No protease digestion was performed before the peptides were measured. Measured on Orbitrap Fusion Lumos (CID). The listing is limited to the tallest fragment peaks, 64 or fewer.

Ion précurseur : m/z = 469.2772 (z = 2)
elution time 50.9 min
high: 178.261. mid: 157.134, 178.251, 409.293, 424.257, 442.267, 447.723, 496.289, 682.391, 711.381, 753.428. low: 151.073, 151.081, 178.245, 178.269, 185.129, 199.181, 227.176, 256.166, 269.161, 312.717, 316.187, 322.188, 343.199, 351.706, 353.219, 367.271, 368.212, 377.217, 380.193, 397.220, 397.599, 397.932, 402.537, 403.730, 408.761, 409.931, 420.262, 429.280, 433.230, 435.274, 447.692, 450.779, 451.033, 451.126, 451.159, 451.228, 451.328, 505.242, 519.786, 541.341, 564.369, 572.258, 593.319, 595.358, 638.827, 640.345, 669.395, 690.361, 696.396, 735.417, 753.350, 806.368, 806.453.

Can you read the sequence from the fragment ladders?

The neutral mass of the precursor (m/z 469.2772, 2+) is 936.540 Da.

With water plus a proton (19.018) as the starting point, the y ladder from the C-terminus reads:
y2 269.161: +250.143 = a gap that could be H + L/I
y3 397.220: +128.059 = Q
y4 496.289: +99.069 = V
y5 595.358: +99.069 = V
y6 682.391: +87.033 = S
y7 753.428: +71.037 = A
From the last y ion to the intact peptide (MH+): 184.12 = a gap that could be A + L/I

From a start of one proton (1.007), the b ions read from the N-terminal end:
b2 185.129: +184.122 = a gap that could be A + L/I
b3 256.166: +71.037 = A
b4 343.199: +87.033 = S
b5 442.267: +99.068 = V
b6 541.341: +99.074 = V
b7 669.395: +128.054 = Q
b8 806.453: +137.058 = H
Delta mass, final b ion to full peptide (MH+ minus water): 113.08 = L/I

These steps get as far as [184.122]ASVVQHL, leaving the gaps open. Each L may be isoleucine.

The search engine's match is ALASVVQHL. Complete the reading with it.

AL weighs 184.121, for the gap of 184.122.
The whole peptide comes to 936.539 Da, against 936.540 measured.

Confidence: high, 99%
Peak annotations: a2+ 157.134; b2+ 185.129; b3+ 256.166; y2+ 269.161; b4+ 343.199; y7-H2O++ 368.212; y7++ 377.217; y3-NH3+ 380.193; y3+ 397.220; b8++ 403.730; b5-H2O+ 424.257; b5+ 442.267; y4+ 496.289; b6+ 541.341; y5+ 595.358; b7+ 669.395; y6+ 682.391; y7-H2O+ 735.417; y7+ 753.428; b8+ 806.453